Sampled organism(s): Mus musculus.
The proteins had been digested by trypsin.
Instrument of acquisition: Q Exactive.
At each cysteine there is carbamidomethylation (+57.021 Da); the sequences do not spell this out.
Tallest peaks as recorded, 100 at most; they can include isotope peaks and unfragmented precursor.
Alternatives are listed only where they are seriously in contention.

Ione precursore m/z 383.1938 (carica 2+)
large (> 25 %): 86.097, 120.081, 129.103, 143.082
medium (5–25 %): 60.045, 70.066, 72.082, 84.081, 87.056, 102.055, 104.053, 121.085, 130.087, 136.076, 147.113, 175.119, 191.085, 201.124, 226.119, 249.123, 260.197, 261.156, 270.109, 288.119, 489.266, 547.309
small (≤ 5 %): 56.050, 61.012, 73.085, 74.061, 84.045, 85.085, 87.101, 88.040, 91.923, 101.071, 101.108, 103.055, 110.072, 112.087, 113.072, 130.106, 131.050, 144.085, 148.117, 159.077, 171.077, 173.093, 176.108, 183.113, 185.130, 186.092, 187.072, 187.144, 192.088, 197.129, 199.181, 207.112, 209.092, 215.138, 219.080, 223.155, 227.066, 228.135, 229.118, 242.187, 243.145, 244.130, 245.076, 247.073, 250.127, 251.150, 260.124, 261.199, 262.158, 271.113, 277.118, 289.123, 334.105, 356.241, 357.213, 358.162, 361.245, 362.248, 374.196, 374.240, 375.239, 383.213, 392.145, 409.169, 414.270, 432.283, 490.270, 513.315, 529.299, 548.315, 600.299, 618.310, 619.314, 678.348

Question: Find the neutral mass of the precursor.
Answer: 764.373 Da, found by subtracting 1.00728 from the m/z and multiplying the difference by 2.

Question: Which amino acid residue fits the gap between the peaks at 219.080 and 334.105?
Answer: The separation is 115.025, consistent with aspartate (D) at residue mass 115.027.

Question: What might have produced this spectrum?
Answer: {"SMDATLK": "high"}

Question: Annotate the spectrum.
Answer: 147.113 y1, 260.197 y2, 361.245 y3, 432.283 y4, 547.309 y5, 678.348 y6, 219.080 b2, 334.105 b3, 129.103 y1-H2O, 130.087 y1-NH3, 242.187 y2-H2O, 414.270 y4-H2O, 529.299 y5-H2O, 60.045 a1, 191.085 a2, 270.109 int(DAT-H2O), 288.119 int(DAT), 74.061 imm T, 84.081 imm K-NH3, 86.097 imm L/I, 88.040 imm D, 101.108 imm K, 104.053 imm M, 85.085 imm K-NH3 M+1, 87.101 imm L/I M+1, 130.106 y1-H2O M+1, 148.117 y1 M+1, 192.088 a2 M+1, 261.199 y2 M+1, 271.113 int(DAT-H2O) M+1, 289.123 int(DAT) M+1, 362.248 y3 M+1, 548.315 y5 M+1

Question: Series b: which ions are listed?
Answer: b2 and b3.

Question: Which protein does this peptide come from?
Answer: Charged multivesicular body protein 1B1 (Chmp1b1, Q99LU0), residues 98 to 104 (other genes whose proteins hold it: 1).

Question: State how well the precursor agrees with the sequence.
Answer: The mass error is -1.0 ppm, as the calculated m/z is 383.1942.

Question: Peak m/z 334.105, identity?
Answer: Ion b3 is the peak at m/z 334.105: the first 3 residues (SMD), charge 1+.